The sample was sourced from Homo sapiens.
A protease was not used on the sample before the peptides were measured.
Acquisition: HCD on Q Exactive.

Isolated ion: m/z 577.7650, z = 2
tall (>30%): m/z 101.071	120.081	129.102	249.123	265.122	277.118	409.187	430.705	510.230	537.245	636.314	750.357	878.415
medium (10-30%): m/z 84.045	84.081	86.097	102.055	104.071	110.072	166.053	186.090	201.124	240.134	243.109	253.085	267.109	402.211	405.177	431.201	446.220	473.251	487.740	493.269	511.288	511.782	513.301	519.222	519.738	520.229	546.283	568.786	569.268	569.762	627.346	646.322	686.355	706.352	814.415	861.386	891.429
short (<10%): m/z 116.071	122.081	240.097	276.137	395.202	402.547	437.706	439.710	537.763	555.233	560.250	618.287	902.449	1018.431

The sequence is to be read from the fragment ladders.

Neutral mass 1153.515 Da (precursor m/z 577.7650, 2+).

y series read C-terminus first; origin at water plus a proton (19.018):
y1 166.053: +147.035 = M(+15.99)
y2 253.085: +87.032 = S
y3 409.187: +156.102 = R
y4 537.245: +128.058 = Q
y5 636.314: +99.069 = V
y6 750.357: +114.043 = N
y7 878.415: +128.058 = Q
How far from the last y ion to MH+? 276.11 = possibly E + F (order not shown)

b ladder (N-terminus first), start = proton (1.007):
b2 277.118: +276.111 = possibly E + F (order not shown)
b3 405.177: +128.059 = Q
b4 519.222: +114.045 = N
b5 618.287: +99.065 = V
b7 902.449: +284.162 = possibly Q + R (order not shown)
What remains between the final b ion and the whole peptide (MH+, less water)? 234.06 = possibly C + M, or M(+15.99) + S (order not shown)

From these steps alone: {276.111}QNVQRSM[Oxidation].

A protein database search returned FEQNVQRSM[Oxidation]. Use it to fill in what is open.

The gap of 276.111 is FE, calculated 276.111.
Whole peptide: calculated 1153.519 Da, measured 1153.515.

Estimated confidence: very strong, 99%
Ion assignments:
m/z 166.053: y1
m/z 253.085: y2
m/z 409.187: y3
m/z 537.245: y4
m/z 636.314: y5
m/z 750.357: y6
m/z 878.415: y7
m/z 439.710: y7^2+
m/z 277.118: b2
m/z 405.177: b3
m/z 519.222: b4
m/z 618.287: b5
m/z 902.449: b7
m/z 686.355: y6-CH4SO
m/z 814.415: y7-CH4SO
m/z 861.386: y7-NH3
m/z 430.705: y7-H2O^2+
m/z 431.201: y7-NH3^2+
m/z 249.123: a2
m/z 243.109: int. QN
m/z 84.045: immonium E-H2O
m/z 101.071: immonium Q
m/z 102.055: immonium E
m/z 120.081: immonium F
Probable co-eluting peptide: KEHDPVGQM[Oxidation]V/2 at m/z 578.28, with y2 265.122, b3 395.202, b4 510.230, y6 646.322, b6 706.352, b8 891.429